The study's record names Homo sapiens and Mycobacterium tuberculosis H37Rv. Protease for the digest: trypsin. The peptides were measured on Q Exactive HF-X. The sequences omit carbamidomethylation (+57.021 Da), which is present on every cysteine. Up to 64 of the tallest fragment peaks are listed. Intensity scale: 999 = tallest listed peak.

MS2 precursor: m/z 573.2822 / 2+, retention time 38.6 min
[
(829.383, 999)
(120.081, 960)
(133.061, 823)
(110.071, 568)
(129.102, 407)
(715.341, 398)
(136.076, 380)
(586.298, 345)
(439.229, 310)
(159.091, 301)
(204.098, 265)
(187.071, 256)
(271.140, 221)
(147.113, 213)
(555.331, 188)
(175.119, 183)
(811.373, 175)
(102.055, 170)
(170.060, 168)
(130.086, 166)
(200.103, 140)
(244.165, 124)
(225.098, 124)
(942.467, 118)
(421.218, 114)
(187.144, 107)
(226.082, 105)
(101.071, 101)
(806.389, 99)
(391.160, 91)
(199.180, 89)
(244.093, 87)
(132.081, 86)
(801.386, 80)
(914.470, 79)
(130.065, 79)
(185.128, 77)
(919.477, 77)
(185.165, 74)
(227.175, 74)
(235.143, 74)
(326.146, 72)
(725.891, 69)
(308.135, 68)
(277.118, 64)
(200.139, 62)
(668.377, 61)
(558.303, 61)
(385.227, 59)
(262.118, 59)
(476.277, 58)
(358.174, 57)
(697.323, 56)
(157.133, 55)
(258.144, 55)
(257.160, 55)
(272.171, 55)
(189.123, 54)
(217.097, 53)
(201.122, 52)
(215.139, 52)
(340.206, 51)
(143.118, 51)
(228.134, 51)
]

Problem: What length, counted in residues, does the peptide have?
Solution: 10 amino acid residues.

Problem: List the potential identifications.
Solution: HSTIFENLAN
Reliability: 0.99

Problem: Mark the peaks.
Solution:
- Imm-E, 102.055
- Imm-H, 110.071
- Imm-F, 120.081
- y1, 133.061
- internal LA-CO, 157.133
- internal LA, 185.128
- y2-NH3, 187.071
- internal TI-CO, 187.144
- internal NL-CO, 200.139
- y2, 204.098
- internal TI, 215.139
- b2, 225.098
- internal EN-H2O, 226.082
- internal NL, 228.134
- internal EN, 244.093
- internal FE, 277.118
- b3-H2O, 308.135
- b3, 326.146
- b6++, 358.174
- internal FEN, 391.160
- b4-H2O, 421.218
- b4, 439.229
- a5, 558.303
- b5, 586.298
- b6-H2O, 697.323
- b6, 715.341
- a7, 801.386
- b7-H2O, 811.373
- b7, 829.383
- a8, 914.470
- b8, 942.467